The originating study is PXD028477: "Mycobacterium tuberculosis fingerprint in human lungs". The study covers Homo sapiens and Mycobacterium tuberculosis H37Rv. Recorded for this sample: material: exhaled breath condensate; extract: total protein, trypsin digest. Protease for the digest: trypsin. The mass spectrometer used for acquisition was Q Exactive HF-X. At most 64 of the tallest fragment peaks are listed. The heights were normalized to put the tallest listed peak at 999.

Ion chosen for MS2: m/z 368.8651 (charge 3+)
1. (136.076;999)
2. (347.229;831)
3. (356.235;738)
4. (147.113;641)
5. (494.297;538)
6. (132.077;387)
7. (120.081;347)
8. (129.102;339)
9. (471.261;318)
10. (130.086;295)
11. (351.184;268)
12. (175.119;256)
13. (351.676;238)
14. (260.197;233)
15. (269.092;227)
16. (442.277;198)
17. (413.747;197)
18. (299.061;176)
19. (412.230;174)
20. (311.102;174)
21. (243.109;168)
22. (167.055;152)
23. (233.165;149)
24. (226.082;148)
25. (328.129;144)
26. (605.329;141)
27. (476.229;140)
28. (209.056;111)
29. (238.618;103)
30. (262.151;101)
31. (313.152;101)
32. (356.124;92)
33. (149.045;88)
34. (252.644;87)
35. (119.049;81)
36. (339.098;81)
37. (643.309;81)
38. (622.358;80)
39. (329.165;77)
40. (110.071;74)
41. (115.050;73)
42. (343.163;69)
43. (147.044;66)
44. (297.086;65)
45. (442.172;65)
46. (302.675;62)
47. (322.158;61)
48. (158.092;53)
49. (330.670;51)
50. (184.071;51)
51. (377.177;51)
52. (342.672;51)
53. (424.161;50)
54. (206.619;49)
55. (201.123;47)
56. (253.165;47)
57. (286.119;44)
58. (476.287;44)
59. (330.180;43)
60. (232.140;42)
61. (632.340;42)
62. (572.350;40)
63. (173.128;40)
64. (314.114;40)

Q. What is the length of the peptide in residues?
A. 9 residues long.

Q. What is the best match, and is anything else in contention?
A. YDDLRPGLR - 0.99

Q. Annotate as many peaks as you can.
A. immonium Y = 136.076 | y1-NH3 = 158.092 | y1 = 175.119 | y6(2+) = 356.235 | y7(2+) = 413.747 | y4 = 442.277 | y8(2+) = 471.261

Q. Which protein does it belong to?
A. Alkyl hydroperoxide reductase AhpD (ahpD, P9WQB5, Mycobacterium tuberculosis), residues 95 to 103.